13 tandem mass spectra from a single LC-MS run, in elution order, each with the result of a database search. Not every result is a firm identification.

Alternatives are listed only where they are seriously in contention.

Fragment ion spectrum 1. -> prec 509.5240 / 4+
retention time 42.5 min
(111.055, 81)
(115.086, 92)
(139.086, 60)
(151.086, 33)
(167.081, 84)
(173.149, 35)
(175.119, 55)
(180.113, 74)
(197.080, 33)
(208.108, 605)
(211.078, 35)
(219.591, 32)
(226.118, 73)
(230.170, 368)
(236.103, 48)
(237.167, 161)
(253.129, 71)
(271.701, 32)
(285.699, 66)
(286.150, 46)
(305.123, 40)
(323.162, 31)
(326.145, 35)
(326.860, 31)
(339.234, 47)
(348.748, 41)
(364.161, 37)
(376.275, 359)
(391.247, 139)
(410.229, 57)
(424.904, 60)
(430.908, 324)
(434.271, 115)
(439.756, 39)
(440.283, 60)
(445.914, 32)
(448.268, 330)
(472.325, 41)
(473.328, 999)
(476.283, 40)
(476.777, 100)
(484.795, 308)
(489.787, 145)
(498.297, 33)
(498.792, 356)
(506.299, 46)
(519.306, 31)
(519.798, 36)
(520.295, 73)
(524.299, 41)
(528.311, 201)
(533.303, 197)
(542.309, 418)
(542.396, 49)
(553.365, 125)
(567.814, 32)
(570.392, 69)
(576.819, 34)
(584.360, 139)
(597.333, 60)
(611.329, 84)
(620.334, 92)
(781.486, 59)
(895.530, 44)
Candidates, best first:
* (tmt)-RALPNNT(ph)SSSPQPK(tmt), probability 40%
* (tmt)-RALPNNTS(ph)SSPQPK(tmt), probability 30%
* (tmt)-RALPNNTSS(ph)SPQPK(tmt), probability 15%
* (tmt)-RALPNNTSSS(ph)PQPK(tmt), probability 15%
Assignments, taking the likeliest candidate:
226.118	int. PQ
230.170	whole tag
237.167	y2^2
285.699	b3^2
326.145	int. PNN
376.275	y1
391.247	b5^2
439.756	b6-NH3^2
440.283	b2-NH3
448.268	b6^2
473.328	y2
489.787	b7-H3PO4^2
533.303	b8-H3PO4^2
542.396	a3
553.365	b3-NH3
570.392	b3
576.819	b9-H3PO4^2
584.360	y3-NH3
620.334	b10-H3PO4^2
781.486	b5
895.530	b6

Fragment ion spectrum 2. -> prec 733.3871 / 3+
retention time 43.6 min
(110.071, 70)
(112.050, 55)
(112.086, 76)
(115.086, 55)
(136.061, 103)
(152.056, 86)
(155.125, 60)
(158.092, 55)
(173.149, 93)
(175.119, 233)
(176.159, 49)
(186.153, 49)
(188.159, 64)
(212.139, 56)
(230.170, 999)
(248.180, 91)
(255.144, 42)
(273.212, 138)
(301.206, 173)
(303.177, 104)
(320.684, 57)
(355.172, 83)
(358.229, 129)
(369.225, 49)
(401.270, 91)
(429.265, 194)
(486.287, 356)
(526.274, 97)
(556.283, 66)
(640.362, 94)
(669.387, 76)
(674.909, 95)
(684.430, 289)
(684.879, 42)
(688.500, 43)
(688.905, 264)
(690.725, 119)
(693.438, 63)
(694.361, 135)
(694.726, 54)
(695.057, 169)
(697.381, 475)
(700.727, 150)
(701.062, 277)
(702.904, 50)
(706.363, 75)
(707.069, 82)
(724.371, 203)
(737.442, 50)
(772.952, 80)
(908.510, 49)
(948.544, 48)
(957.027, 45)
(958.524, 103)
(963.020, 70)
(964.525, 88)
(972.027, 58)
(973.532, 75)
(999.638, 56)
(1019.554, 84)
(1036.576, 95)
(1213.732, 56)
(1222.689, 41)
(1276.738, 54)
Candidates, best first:
* (tmt)-AGAGPGGPPQK(tmt)PAPSS(ph)QR, probability 60%
* (tmt)-AGAGPGGPPQK(tmt)PAPS(ph)SQR, probability 40%
Assignments, taking the likeliest candidate:
112.086	imm R-NH3
158.092	y1-NH3
175.119	y1
230.170	whole tag
273.212	a1
301.206	b1
303.177	y2
358.229	b2
401.270	a3
429.265	b3
486.287	b4
556.283	y5-H3PO4
640.362	b6
669.387	a7
688.905	b11^2
697.381	b7
700.727	p-H3PO4^3
701.062	p-H3PO4^3 isotope
724.371	y7-H3PO4
772.952	b13^2
1019.554	b10

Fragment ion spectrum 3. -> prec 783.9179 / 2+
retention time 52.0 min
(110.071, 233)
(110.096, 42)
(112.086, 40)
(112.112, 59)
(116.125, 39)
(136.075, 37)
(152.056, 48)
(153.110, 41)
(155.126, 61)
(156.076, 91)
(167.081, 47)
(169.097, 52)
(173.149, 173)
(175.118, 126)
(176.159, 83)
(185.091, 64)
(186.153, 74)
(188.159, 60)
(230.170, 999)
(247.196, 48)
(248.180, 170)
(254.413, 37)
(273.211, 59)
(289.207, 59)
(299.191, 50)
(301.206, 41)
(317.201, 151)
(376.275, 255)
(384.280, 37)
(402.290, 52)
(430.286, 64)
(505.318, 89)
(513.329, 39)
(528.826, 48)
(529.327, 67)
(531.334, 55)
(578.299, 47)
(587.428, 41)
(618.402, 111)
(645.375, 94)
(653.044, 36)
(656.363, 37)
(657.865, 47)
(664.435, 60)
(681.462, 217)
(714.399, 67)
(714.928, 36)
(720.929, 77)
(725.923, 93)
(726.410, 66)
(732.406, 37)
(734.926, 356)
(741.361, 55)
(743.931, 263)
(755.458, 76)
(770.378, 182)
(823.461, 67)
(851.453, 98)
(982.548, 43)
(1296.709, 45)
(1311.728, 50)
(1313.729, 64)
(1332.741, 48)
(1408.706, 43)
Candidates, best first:
* (tmt)-SLTNS(ph)HLEK(tmt), probability 99%
Modified residues: a TMT 6/10/11-plex tag on the N-terminus, phosphorylation on S5 and a TMT 6/10/11-plex tag on K9
Elemental formula: C59[13C]8H114N15[15N]2O23P
Theoretical neutral mass: 1565.8220 Da
Assignments:
110.071	imm H
230.170	whole tag
289.207	a1
317.201	b1
376.275	y1
402.290	a2
430.286	b2
505.318	y2
531.334	b3
618.402	y3
645.375	b4
714.399	b5-H3PO4
734.926	p-H3PO4^2
755.458	y4
851.453	b6-H3PO4

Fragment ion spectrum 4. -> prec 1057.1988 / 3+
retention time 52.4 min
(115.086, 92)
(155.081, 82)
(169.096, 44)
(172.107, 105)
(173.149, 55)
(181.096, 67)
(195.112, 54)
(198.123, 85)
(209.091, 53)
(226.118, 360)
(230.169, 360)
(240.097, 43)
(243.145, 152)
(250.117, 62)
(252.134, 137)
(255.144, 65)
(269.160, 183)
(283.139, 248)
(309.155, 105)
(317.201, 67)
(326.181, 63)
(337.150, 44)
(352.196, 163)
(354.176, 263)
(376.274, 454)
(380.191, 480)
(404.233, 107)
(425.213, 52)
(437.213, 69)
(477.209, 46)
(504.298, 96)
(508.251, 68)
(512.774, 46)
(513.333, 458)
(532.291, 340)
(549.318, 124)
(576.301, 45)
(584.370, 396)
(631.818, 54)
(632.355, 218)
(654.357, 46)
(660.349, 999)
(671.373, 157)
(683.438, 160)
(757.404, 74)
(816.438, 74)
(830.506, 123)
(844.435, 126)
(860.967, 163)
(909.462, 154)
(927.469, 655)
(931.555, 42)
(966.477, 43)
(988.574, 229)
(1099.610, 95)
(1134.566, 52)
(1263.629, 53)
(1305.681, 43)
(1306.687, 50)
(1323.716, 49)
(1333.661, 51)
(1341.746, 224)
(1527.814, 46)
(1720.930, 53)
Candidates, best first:
* (tmt)-SSQQPST(ph)PQQAPPGQPQQGTFVAHK(tmt), probability 98%
Modified residues: a TMT 6/10/11-plex tag on the N-terminus, phosphorylation on T7 and a TMT 6/10/11-plex tag on K25
Elemental formula: C129[13C]8H216N37[15N]2O45P
Theoretical neutral mass: 3168.5759 Da
Assignments:
155.081	int. PG
169.096	int. AP
195.112	int. PP
198.123	int. QP-CO
226.118	int. QP
230.169	whole tag
252.134	int. PPG
283.139	int. PGQ
317.201	b1
354.176	int. QQP
376.274	y1
380.191	int. PPGQ
404.233	b2
425.213	int. PQQA
504.298	a3
508.251	int. PGQPQ
513.333	y2
532.291	b3
584.370	y3
632.355	a4
660.349	b4
671.373	y10^2
683.438	y4
757.404	b5
816.438	a6
830.506	y5
844.435	b6
860.967	y14^2
927.469	b7-H3PO4
931.555	y6
988.574	y7
1099.610	y8-NH3
1341.746	y10
1720.930	y14

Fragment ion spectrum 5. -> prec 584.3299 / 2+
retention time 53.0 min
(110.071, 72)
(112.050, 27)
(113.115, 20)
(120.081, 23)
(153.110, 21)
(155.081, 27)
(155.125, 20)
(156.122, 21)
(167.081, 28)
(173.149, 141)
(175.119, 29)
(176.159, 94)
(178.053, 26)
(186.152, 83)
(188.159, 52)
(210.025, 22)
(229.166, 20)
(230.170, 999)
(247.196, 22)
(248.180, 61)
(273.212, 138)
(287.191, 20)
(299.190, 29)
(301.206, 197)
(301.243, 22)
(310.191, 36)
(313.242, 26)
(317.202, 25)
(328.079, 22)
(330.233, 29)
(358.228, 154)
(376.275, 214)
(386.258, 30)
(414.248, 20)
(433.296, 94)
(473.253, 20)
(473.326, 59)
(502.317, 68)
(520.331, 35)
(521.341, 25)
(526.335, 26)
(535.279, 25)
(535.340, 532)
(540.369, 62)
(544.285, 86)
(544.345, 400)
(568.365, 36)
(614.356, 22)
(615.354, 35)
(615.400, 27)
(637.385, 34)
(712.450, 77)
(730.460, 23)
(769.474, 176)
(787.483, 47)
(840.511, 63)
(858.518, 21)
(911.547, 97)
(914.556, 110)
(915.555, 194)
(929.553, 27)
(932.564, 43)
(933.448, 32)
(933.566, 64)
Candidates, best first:
* (tmt)-AGPLS(ph)GK(tmt), probability 99%
Modified residues: a TMT 6/10/11-plex tag on the N-terminus, phosphorylation on S5 and a TMT 6/10/11-plex tag on K7
Elemental formula: C43[13C]8H89N10[15N]2O16P
Theoretical neutral mass: 1166.6466 Da
Assignments:
230.170	whole tag
273.212	a1
301.206	b1
330.233	a2
358.228	b2
376.275	y1
433.296	y2
502.317	y3-H3PO4
535.340	p-H3PO4^2
540.369	a4
568.365	b4
615.400	y4-H3PO4
637.385	b5-H3PO4
712.450	y5-H3PO4
769.474	y6-H3PO4

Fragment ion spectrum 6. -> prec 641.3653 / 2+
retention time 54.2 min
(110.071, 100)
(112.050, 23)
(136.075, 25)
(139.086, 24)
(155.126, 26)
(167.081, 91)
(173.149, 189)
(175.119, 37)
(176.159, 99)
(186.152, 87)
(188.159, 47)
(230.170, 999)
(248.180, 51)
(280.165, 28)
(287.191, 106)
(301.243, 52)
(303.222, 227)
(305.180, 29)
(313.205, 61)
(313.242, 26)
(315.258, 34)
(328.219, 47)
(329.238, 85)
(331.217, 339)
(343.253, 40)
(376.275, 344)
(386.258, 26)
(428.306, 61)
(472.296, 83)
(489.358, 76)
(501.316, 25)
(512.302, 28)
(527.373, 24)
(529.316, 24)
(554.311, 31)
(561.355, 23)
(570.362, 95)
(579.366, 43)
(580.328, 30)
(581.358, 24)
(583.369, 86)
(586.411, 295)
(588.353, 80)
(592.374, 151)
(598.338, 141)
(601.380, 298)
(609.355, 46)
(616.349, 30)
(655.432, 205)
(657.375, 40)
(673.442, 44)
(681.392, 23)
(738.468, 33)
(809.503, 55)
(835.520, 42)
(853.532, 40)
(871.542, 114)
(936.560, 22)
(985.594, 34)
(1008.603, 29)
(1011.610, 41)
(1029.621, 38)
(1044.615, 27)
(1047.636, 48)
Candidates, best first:
* (tmt)-TPTS(ph)PLK(tmt), probability 95%
Modified residues: a TMT 6/10/11-plex tag on the N-terminus, phosphorylation on S4 and a TMT 6/10/11-plex tag on K7
Elemental formula: C49[13C]8H99N10[15N]2O18P
Theoretical neutral mass: 1280.7147 Da
Assignments:
230.170	whole tag
303.222	a1
328.219	y4-H3PO4^2
331.217	b1
376.275	y1
489.358	y2
529.316	b3
586.411	y3
592.374	p-H3PO4^2
598.338	b4-H3PO4
655.432	y4-H3PO4
853.532	y6-H3PO4

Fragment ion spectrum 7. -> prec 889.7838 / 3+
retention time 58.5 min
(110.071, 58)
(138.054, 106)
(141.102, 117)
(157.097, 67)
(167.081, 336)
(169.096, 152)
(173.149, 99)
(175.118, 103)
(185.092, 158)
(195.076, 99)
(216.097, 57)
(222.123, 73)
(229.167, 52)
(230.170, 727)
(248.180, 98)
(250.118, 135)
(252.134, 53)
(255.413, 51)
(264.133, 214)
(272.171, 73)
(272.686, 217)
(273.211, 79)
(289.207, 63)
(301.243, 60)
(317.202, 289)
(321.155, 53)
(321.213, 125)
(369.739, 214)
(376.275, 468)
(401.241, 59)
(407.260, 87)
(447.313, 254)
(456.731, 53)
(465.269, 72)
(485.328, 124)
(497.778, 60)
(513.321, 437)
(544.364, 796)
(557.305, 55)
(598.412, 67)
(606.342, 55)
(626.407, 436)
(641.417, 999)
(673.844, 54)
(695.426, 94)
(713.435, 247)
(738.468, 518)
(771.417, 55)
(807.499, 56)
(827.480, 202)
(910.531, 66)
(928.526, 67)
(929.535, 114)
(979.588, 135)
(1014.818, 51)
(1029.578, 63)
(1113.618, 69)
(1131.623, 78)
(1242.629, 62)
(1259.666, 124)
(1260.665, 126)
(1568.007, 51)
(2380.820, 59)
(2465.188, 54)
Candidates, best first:
* (tmt)-SPVLSNTTTEPASTM(ox)S(ph)PPPAK(tmt), probability 85%
* (tmt)-SPVLSNTTTEPAS(ph)TM(ox)SPPPAK(tmt), probability 10%
* (tmt)-SPVLSNTTTEPAST(ph)M(ox)SPPPAK(tmt), probability 5%
Modified residues: a TMT 6/10/11-plex tag on the N-terminus, oxidation on M15, phosphorylation on S16 and a TMT 6/10/11-plex tag on K21
Elemental formula: C106[13C]8H190N25[15N]2O41PS
Theoretical neutral mass: 2666.3280 Da
Assignments, taking the likeliest candidate:
141.102	int. PA-CO
169.096	int. PA
216.097	int. NT
230.170	whole tag
272.686	y3^2
289.207	a1
317.202	b1
321.213	y4^2
369.739	y5^2
376.275	y1
447.313	y2
485.328	a3
513.321	b3
544.364	y3
598.412	a4
626.407	b4
641.417	y4
695.426	b5-H2O
713.435	b5
738.468	y5
827.480	b6
928.526	b7
1029.578	b8
1242.629	b10-NH3
1259.666	b10
1260.665	b10 isotope

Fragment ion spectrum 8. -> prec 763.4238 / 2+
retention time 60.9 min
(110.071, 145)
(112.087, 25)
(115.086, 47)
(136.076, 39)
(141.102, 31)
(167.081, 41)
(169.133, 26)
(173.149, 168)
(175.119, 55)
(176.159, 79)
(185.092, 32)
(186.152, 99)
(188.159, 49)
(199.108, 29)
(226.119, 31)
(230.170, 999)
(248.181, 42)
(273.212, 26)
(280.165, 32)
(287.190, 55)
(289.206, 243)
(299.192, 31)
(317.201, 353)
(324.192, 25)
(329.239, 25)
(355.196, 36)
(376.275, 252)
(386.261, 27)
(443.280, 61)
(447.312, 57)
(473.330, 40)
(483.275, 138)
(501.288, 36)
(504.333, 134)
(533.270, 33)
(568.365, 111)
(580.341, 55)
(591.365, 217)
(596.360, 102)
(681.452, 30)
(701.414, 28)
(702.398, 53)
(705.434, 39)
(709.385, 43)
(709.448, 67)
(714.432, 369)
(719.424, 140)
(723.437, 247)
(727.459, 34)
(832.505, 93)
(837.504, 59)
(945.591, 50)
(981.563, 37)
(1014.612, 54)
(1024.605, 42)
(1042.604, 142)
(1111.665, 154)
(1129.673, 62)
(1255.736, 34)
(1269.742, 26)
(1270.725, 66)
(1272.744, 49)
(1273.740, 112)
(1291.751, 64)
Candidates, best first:
* (tmt)-SPS(ph)LLQSGAK(tmt), probability 98%
Modified residues: a TMT 6/10/11-plex tag on the N-terminus, phosphorylation on S3 and a TMT 6/10/11-plex tag on K10
Elemental formula: C58[13C]8H115N14[15N]2O22P
Theoretical neutral mass: 1524.8319 Da
Assignments:
230.170	whole tag
289.206	a1
317.201	b1
376.275	y1
386.261	a2
447.312	y2
483.275	b3-H3PO4
504.333	y3
591.365	y4
596.360	b4-H3PO4
701.414	y5-H2O
702.398	y5-NH3
709.448	b5-H3PO4
714.432	p-H3PO4^2
719.424	y5
832.505	y6
837.504	b6-H3PO4
945.591	y7
981.563	b8-H3PO4
1014.612	y8-H3PO4
1111.665	y9-H3PO4

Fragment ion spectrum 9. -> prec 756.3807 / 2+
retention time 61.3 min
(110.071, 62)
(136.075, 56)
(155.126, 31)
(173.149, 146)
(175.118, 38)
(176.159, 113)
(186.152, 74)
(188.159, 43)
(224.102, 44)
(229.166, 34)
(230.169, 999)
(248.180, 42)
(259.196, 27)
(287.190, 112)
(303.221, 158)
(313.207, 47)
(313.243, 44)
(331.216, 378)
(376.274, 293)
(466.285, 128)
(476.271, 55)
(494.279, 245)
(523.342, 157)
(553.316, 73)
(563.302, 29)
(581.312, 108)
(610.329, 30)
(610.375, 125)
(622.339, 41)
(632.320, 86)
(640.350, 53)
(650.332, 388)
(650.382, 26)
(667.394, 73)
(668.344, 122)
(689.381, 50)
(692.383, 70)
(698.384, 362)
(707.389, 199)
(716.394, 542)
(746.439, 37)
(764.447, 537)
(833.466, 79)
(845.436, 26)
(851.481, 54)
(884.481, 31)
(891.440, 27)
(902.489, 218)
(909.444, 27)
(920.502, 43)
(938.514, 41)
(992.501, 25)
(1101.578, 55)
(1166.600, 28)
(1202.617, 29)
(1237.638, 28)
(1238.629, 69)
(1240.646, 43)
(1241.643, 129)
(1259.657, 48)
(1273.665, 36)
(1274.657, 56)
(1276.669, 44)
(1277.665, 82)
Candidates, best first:
* (tmt)-TYSS(ph)PGSFK(tmt), probability 95%
Modified residues: a TMT 6/10/11-plex tag on the N-terminus, phosphorylation on S4 and a TMT 6/10/11-plex tag on K9
Elemental formula: C60[13C]8H105N12[15N]2O22P
Theoretical neutral mass: 1510.7475 Da
Assignments:
136.075	imm Y
230.169	whole tag
303.221	a1
331.216	b1
376.274	y1
466.285	a2
476.271	b2-H2O
494.279	b2
523.342	y2
553.316	a3
563.302	b3-H2O
581.312	b3
610.375	y3
650.332	b4-H3PO4
667.394	y4
707.389	p-H3PO4^2
746.439	y5-H2O
764.447	y5
833.466	y6-H3PO4
891.440	b7-H3PO4
920.502	y7-H3PO4

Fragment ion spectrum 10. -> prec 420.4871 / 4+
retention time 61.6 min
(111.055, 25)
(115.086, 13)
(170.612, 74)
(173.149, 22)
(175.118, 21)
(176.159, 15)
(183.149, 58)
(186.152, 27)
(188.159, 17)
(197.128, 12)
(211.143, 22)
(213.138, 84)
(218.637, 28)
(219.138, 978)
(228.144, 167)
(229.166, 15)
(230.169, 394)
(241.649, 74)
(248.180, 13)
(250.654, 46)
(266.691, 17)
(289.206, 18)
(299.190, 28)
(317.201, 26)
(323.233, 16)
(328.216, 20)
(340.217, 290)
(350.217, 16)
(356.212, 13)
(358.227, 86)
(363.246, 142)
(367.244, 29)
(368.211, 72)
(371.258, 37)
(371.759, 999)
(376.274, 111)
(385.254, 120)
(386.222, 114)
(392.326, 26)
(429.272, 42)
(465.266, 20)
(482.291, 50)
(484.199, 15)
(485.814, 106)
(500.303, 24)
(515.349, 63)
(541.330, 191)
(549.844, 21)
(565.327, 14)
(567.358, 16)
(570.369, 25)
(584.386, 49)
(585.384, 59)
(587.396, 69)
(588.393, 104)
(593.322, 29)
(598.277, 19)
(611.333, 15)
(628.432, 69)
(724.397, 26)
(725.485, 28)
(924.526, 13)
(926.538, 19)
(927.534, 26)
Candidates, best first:
* (tmt)-SS(ph)PQLDPLRK(tmt), probability 95%
Modified residues: a TMT 6/10/11-plex tag on the N-terminus, phosphorylation on S2 and a TMT 6/10/11-plex tag on K10
Elemental formula: C65[13C]8H126N17[15N]2O23P
Theoretical neutral mass: 1677.9221 Da
Assignments:
230.169	whole tag
266.691	y2^2
289.206	a1
317.201	b1
323.233	y3^2
363.246	y4-NH3^2
367.244	int. PLR
371.759	y4^2
376.274	y1
386.222	b2-H3PO4
429.272	y5^2
484.199	b2
485.814	y6^2
515.349	y2-NH3
541.330	y7-NH3^2
549.844	y7^2
611.333	b4-H3PO4
628.432	y3-NH3
725.485	y4-NH3

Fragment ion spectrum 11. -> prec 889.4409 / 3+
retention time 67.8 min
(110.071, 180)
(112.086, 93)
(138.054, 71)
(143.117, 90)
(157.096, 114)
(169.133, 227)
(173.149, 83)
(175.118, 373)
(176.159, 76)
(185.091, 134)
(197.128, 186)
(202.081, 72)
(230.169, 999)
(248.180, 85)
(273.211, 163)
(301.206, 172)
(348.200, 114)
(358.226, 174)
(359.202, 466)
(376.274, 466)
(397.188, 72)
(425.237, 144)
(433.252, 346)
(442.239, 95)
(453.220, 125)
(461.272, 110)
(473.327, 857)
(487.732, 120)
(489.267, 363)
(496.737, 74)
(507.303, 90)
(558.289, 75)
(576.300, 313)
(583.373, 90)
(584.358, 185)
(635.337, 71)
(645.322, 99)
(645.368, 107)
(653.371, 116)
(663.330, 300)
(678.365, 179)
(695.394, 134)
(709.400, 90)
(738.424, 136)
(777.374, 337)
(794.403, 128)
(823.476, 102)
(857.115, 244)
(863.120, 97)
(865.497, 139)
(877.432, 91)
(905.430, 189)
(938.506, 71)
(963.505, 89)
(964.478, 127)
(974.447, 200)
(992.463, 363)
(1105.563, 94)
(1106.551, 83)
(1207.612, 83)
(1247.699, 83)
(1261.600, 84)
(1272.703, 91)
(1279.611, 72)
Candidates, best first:
* (tmt)-AGMSSNQSISSPVLDAVPRT(ph)PSR, probability 98%
Modified residues: a TMT 6/10/11-plex tag on the N-terminus and phosphorylation on T20
Elemental formula: C105[13C]4H186N32[15N]O40PS
Theoretical neutral mass: 2665.3098 Da
Assignments:
112.086	imm R-NH3
157.096	int. SP-CO
169.133	int. PV-CO
175.118	y1
185.091	int. SP
197.128	int. PV
202.081	int. SN
230.169	whole tag
273.211	a1
301.206	b1
348.200	y6-H3PO4^2
358.226	b2
359.202	y3
397.188	y6^2
425.237	int. PVLD
433.252	y8-H3PO4^2
442.239	y4-H3PO4
461.272	a3
489.267	b3
558.289	b4-H2O
576.300	b4
635.337	a5
645.322	b5-H2O
645.368	y12-H3PO4^2
663.330	b5
695.394	y6-H3PO4
777.374	b6
865.497	y8-H3PO4
877.432	a7
905.430	b7
974.447	b8-H2O
992.463	b8
1261.600	b11-H2O
1279.611	b11

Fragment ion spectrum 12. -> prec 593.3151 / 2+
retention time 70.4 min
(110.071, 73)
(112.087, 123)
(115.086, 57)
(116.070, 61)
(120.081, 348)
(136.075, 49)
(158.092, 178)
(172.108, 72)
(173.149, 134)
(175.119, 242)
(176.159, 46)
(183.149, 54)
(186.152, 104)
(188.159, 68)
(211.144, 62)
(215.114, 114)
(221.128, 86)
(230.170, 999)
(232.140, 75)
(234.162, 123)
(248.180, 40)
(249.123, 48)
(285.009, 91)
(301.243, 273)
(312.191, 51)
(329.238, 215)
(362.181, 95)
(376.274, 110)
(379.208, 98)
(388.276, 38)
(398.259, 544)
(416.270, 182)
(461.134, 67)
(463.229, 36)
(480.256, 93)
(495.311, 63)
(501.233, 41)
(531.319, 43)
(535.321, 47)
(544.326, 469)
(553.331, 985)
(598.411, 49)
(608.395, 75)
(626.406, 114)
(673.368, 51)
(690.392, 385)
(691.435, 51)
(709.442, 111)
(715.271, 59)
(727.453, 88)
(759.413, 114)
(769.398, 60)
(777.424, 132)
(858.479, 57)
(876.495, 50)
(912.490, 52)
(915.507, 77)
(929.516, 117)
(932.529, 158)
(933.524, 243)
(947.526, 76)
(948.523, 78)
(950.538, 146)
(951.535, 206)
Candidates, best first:
* (tmt)-VS(ph)PLTFGR, probability 99%
Modified residues: a TMT 6/10/11-plex tag on the N-terminus and phosphorylation on S2
Elemental formula: C48[13C]4H86N12[15N]O16P
Theoretical neutral mass: 1184.6158 Da
Assignments:
112.087	imm R-NH3
120.081	imm F
158.092	y1-NH3
175.119	y1
215.114	y2-NH3
230.170	whole tag
232.140	y2
301.243	a1
312.191	int. PLT
329.238	b1
362.181	y3-NH3
379.208	y3
398.259	b2-H3PO4
463.229	y4-NH3
480.256	y4
495.311	b3-H3PO4
544.326	p-H3PO4^2
608.395	b4-H3PO4
673.368	y6-NH3
690.392	y6
709.442	b5-H3PO4
759.413	y7-H3PO4

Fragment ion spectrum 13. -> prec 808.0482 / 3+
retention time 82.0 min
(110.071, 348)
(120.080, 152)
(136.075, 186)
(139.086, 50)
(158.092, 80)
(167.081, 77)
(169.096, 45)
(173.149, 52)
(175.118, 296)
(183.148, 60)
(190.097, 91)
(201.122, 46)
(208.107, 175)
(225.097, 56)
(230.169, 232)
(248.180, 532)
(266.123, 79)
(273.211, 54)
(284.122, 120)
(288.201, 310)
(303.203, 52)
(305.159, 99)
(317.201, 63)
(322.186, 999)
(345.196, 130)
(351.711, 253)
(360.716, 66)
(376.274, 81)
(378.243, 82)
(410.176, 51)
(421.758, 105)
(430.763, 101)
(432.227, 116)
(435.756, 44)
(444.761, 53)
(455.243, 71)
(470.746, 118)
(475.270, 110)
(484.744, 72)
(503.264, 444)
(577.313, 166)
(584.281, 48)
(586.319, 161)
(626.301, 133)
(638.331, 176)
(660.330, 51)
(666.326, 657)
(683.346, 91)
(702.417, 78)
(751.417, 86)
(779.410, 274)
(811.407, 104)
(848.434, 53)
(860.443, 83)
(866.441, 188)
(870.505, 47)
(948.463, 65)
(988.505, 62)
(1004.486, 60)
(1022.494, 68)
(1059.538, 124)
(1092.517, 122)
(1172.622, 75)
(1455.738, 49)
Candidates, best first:
* (tmt)-DSAYISSS(ph)PLGSHQVFDFR, probability 80%
* (tmt)-DSAYISS(ph)SPLGSHQVFDFR, probability 15%
Assignments, taking the likeliest candidate:
110.071	imm H
120.080	imm F
136.075	imm Y
158.092	y1-NH3
175.118	y1
201.122	int. IS
225.097	int. SH
230.169	whole tag
266.123	int. HQ
305.159	y2-NH3
317.201	a1
322.186	y2
345.196	b1
410.176	int. GSHQ
432.227	b2
475.270	a3
503.264	b3
584.281	y4
638.331	a4
666.326	b4
683.346	y5
751.417	a5
779.410	b5
811.407	y6
848.434	b6-H2O
866.441	b6
948.463	y7
1022.494	b8-H3PO4
1092.517	y9

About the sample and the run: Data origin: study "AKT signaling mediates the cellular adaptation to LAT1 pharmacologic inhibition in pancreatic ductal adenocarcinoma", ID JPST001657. Derived from Homo sapiens. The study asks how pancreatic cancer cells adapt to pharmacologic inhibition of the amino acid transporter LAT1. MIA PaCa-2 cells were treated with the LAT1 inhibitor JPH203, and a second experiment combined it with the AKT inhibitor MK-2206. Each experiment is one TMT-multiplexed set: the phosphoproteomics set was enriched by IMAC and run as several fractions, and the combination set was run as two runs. Proteins were proteolysed with trypsin. The instrument used was Q Exactive.